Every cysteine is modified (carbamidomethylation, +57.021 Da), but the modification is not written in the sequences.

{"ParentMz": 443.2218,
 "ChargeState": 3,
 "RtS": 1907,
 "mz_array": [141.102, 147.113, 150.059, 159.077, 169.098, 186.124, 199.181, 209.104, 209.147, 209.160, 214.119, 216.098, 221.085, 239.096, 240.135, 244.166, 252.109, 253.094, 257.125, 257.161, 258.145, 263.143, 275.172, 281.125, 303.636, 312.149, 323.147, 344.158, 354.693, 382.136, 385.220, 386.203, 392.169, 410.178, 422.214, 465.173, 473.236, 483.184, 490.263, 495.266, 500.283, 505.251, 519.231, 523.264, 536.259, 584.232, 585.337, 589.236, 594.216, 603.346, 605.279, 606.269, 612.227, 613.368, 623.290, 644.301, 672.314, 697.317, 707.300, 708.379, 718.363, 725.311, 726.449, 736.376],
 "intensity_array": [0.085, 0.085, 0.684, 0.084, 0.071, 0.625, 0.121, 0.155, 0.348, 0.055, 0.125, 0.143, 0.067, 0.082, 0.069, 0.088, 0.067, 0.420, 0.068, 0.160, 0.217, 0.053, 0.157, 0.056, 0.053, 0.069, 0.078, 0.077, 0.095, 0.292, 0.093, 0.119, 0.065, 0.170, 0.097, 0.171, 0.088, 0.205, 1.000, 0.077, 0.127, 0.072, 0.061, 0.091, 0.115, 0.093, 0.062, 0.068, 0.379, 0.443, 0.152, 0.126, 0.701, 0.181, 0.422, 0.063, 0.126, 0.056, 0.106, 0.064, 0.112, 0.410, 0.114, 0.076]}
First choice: DHETELLSQQK (prob. 0.99)
Mods: none
Molecular formula: C55H90N16O22
Theoretical neutral mass: 1326.6416 Da
Precursor mass error: +1.5 ppm
Matched intensity: 50%
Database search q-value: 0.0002
Neutral mass: 1326.644 Da
What each peak is: y1+ 147.113, SQ internal 216.098, b2+ 253.094, QQ internal 257.125, y2-H2O+ 257.161, y2-NH3+ 258.145, y2+ 275.172, SQQ internal 344.158, b3+ 382.136, y3-H2O+ 385.220, y3-NH3+ 386.203, b4-H2O+ 465.173, y4-NH3+ 473.236, b4+ 483.184, y4+ 490.263, a5+ 584.232, y5-H2O+ 585.337, b5-H2O+ 594.216, y5+ 603.346, b5+ 612.227, a6+ 697.317, b6-H2O+ 707.300, b6+ 725.311

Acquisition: The sample under study is from Mus musculus. The proteins had been digested by trypsin. The peptide ions were fragmented by HCD; the mass spectrometer was Q Exactive HF.